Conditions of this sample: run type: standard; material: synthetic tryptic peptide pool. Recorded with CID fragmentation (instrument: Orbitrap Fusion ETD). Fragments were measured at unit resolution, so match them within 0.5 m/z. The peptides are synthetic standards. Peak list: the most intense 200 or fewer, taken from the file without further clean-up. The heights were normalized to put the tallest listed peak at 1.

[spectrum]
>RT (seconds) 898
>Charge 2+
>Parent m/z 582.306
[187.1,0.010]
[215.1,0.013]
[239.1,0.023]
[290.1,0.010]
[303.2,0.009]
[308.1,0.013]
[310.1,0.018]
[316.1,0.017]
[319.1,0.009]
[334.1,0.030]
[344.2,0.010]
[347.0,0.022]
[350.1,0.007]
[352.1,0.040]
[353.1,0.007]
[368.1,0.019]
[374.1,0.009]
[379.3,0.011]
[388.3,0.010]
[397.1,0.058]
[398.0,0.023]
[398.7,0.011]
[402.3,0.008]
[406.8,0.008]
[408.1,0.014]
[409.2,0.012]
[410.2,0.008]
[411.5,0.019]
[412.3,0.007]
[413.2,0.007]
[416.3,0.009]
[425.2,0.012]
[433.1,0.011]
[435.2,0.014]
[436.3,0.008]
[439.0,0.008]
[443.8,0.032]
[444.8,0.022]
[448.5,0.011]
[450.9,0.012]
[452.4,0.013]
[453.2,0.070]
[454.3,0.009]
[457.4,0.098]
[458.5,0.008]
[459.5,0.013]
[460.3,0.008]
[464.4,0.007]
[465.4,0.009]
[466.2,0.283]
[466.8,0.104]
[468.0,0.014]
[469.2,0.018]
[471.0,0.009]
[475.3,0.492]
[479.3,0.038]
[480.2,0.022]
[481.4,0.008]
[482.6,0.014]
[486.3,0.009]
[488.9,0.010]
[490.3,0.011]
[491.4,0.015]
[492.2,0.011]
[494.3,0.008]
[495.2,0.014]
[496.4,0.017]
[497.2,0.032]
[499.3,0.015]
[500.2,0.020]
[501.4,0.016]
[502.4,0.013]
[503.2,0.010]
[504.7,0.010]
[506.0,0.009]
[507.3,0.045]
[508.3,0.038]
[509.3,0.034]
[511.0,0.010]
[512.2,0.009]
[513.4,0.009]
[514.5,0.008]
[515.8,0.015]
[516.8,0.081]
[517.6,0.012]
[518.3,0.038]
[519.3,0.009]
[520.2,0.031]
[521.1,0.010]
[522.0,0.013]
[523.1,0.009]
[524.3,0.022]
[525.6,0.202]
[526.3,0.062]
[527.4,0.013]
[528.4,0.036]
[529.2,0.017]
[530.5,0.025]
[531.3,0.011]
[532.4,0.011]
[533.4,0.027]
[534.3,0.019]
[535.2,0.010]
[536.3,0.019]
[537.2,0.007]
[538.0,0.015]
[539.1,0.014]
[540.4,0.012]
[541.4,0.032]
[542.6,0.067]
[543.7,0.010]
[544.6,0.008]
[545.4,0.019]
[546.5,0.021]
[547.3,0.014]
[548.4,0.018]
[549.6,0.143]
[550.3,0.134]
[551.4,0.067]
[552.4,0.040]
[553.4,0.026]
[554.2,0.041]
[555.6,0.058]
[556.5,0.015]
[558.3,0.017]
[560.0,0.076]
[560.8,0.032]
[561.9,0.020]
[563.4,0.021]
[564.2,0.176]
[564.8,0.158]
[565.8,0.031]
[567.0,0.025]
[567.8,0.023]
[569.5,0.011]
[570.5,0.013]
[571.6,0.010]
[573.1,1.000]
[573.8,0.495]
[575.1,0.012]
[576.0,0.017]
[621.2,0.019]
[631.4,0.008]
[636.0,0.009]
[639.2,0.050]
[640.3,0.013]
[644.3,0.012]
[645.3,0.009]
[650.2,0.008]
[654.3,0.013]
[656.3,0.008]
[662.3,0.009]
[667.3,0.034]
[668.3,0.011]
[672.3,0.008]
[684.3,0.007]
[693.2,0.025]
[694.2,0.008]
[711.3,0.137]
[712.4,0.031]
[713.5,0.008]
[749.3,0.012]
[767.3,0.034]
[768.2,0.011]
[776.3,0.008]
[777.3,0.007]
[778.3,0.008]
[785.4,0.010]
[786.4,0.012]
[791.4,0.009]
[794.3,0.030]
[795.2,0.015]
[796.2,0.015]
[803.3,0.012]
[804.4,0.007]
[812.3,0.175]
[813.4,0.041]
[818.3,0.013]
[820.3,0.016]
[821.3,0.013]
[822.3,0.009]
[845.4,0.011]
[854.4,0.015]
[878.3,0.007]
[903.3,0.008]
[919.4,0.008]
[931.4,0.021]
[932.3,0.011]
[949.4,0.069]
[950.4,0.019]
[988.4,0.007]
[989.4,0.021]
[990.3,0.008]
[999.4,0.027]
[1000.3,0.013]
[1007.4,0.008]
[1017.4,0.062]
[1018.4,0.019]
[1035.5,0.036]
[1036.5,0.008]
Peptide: ITHTGEKSYK - 0.99
Mods: none | Formula: C51H82N14O17 | Share of listed intensity explained: 44% | Bonds covered: 7 of 9 | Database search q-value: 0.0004 | Neutral mass: 1162.597 Da
Peak assignments: b3-H2O at 334.1 | b3 at 352.1 | b3 isotope at 353.1 | y3 at 397.1 | b4 at 453.2 | b4 isotope at 454.3 | y8-H2O++ at 466.2 | y8++ at 475.3 | y4-H2O at 507.3 | y9-H2O++ at 516.8 | y9++ at 525.6 | precursor-H2O++ at 573.1 | b6 at 639.2 | b6 isotope at 640.3 | y6-H2O at 693.2 | y6-H2O isotope at 694.2 | y6 at 711.3 | y6 isotope at 712.4 | b7 at 767.3 | b7 isotope at 768.2 | y7-H2O at 794.3 | y7-H2O isotope at 795.2 | y7 at 812.3 | y7 isotope at 813.4 | y8-H2O at 931.4 | y8-H2O isotope at 932.3 | y8 at 949.4 | y8 isotope at 950.4 | b9-H2O at 999.4 | b9-H2O isotope at 1000.3 | b9 at 1017.4 | b9 isotope at 1018.4